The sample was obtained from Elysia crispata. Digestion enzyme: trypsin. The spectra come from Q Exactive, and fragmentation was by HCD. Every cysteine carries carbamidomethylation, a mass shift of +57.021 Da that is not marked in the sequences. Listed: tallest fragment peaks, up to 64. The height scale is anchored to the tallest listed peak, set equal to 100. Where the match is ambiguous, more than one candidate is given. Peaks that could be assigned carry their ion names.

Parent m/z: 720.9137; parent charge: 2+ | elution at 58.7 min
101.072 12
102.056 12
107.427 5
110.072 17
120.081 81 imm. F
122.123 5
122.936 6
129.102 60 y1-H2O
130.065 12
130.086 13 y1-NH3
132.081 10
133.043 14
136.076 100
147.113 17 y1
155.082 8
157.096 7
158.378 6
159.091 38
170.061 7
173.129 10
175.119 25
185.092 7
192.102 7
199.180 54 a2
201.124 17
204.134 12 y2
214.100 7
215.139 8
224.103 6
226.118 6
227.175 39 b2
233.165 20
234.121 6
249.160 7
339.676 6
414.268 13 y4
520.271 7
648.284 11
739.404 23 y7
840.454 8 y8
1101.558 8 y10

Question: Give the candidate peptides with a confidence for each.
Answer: LIIFNTPNNPLGK
Probability: 99%